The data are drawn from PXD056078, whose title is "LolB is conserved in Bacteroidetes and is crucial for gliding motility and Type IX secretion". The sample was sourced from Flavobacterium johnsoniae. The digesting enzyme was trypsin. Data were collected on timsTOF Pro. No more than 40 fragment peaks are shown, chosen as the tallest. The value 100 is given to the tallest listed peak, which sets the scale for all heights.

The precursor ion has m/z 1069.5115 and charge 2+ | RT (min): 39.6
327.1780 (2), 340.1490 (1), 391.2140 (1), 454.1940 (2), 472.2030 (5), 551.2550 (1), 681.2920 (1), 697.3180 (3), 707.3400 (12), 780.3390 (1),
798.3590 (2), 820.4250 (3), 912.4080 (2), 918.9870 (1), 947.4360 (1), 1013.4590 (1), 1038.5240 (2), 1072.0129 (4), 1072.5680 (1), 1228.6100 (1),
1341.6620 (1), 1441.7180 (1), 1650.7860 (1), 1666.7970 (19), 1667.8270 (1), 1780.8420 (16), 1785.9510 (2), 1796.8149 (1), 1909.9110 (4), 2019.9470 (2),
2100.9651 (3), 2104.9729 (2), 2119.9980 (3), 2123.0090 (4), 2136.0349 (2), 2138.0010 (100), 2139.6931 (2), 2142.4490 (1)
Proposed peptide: EVENPQTNTSFALSDNMLK
Confidence: confident
Competing matches: none
Chemical formula: C90H144N24O34S | Theoretical neutral mass: 2136.9997 Da | Precursor error: +4.1 ppm | Share of listed intensity explained: 82% | From protein: Membrane fusion protein, cobalt-zinc-cadmium efflux system (SAMN05444388_1217, A0A1M5VXF2) | Location: 22-40 | Stretches of unproven order: E1-V2, P5-Q6, F11-A12, S14-K19
Labelled peaks: 340.1490 [b3-H2O] | 454.1940 [b4-H2O] | 472.2030 [b4] | 551.2550 [b5-H2O] | 697.3180 [b6] | 707.3400 [y6] | 780.3390 [b7-H2O] | 798.3590 [b7] | 820.4250 [y7] | 912.4080 [b8] | 1013.4590 [b9] | 1038.5240 [y9] | 1441.7180 [y13] | 1666.7970 [y15] | 1780.8420 [y16] | 1909.9110 [y17] | 2138.0010 [prec]